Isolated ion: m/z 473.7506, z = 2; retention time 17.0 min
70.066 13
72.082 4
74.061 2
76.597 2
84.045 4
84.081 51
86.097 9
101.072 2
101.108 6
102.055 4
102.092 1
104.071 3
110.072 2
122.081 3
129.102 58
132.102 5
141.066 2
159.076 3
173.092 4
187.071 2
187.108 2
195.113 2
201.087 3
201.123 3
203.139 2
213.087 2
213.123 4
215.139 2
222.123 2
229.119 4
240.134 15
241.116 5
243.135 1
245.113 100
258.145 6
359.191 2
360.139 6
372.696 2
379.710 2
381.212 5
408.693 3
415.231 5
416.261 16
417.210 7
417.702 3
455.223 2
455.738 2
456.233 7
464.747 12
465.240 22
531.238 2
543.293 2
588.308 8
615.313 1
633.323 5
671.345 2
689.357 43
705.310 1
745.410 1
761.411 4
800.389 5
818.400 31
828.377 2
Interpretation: KETGDGRAL
Posterior probability: 0.99
Modified residues: none
Formula: C38H67N13O15
Monoisotopic mass: 945.4880 Da
Precursor error: -1.4 ppm
Intensity explained: 47%
Cleavages seen: 6 of 8
Protein match: Mediator of RNA polymerase II transcription subunit 14 (MED14, O60244)
Species: Homo sapiens
Precursor neutral mass: 945.487 Da
Order taken from the database: G4-D5, G6-R7
Fragment ions: [(74.061, "immonium T"), (84.045, "immonium E-H2O"), (84.081, "immonium K-NH3"), (86.097, "immonium L/I"), (101.108, "a1"), (102.055, "immonium E"), (132.102, "y1"), (203.139, "y2"), (240.134, "b2-H2O"), (241.116, "b2-NH3"), (258.145, "b2"), (359.191, "b3"), (416.261, "y4"), (464.747, "precursor-H2O++"), (465.240, "precursor-NH3++"), (531.238, "b5"), (588.308, "y6"), (671.345, "y7-H2O"), (689.357, "y7"), (800.389, "y8-H2O"), (818.400, "y8")]

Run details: The specimen is from Homo sapiens. Sample conditions: strain: HMy2.C1R transfected with HLA-B*40:02; material: B lymphoblastoid cells; extract: HLA class I-bound peptides (W6/32 immunoaffinity, acid elution). Digestion protocol: none (no protease). These are HCD spectra acquired on Q Exactive.